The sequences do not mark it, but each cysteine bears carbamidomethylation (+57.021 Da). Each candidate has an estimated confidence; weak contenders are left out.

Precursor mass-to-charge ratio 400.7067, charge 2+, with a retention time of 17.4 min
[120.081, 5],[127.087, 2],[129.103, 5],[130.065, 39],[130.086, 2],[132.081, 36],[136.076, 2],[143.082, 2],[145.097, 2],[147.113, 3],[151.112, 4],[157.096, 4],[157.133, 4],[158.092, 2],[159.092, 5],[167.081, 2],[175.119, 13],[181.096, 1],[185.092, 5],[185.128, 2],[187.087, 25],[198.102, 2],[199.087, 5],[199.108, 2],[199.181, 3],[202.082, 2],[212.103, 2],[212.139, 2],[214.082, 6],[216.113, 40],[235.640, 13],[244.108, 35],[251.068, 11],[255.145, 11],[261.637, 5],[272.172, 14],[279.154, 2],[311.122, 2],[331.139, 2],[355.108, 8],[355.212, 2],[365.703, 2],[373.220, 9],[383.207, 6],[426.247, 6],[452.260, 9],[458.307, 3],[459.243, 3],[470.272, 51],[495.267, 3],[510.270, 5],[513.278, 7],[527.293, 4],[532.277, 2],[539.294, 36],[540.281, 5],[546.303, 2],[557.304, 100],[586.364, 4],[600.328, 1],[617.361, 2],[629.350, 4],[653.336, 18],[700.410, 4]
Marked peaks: 157.096 int. SP-28, 158.092 y(1)-17, 159.092 imm W, 167.081 int. SP-18, 175.119 y(1), 181.096 int. PT-18, 185.092 int. SP, 199.108 int. PT, 216.113 a(2), 235.640 y(4)(2+), 244.108 b(2), 255.145 y(2)-17, 272.172 y(2), 279.154 y(5)(2+), 331.139 b(3), 355.212 y(3)-18, 373.220 y(3), 452.260 y(4)-18, 470.272 y(4), 539.294 y(5)-18, 540.281 y(5)-17, 557.304 y(5)
Call: GWSPTPR
Certainty: near certain, 98%
Monoisotopic mass: 799.3977 Da | Precursor error: +1.4 ppm | Bonds covered: 5 of 6 | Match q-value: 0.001

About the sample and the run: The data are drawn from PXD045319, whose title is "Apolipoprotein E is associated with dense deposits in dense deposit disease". The sample comes from Homo sapiens. The sample: material: laser-microdissected glomeruli (FFPE kidney biopsy). Protease for the digest: trypsin.